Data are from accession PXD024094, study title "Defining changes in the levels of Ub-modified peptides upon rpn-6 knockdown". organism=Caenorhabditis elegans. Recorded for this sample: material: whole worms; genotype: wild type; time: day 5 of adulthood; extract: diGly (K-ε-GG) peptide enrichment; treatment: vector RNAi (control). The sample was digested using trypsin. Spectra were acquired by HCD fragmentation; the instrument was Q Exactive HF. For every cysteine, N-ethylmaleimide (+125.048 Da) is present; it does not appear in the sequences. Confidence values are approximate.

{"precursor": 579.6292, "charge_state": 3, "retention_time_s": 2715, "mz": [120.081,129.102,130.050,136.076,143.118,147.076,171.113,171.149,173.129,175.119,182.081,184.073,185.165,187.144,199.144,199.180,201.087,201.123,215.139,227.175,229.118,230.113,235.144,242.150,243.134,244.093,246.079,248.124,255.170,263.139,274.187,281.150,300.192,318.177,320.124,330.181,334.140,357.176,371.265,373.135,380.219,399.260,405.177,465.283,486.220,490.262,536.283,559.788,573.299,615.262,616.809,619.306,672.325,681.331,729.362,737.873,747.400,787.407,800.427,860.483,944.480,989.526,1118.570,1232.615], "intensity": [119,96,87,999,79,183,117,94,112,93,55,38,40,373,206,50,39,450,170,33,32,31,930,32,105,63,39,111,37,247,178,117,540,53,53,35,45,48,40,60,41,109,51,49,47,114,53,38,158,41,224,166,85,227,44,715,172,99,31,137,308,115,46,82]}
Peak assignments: 136.08 Imm-Y, 175.12 y1, 201.12 internal EV-CO, 215.14 internal LE-CO, 229.12 internal EV, 235.14 a2, 243.13 internal LE, 244.09 internal EN, 263.14 b2, 274.19 y2, 357.18 internal LEN, 373.14 internal ENE, 486.22 internal LENE, 490.26 y4, 559.79 b9++, 616.81 y10++, 619.31 b5, 672.33 y11-H2O++, 681.33 y11++, 729.36 y12-NH3++, 737.87 y12++, 747.40 y6, 787.41 y13++, 860.48 y7, 989.53 y8, 1118.57 b9, 1232.62 y10
Rank 1: YVLENEELKESEVR
Est. probability: 0.99
Alternatives: n/a
Modifications: none | Chemical formula: C75H121N19O28 | Calculated monoisotopic mass: 1735.8628 Da | Matched intensity: 61% | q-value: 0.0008 | Protein: Vitellogenin-2 (vit-2, P05690) | Position in protein: 243-256 | Species: Caenorhabditis elegans | Termini: one end was not made by the enzyme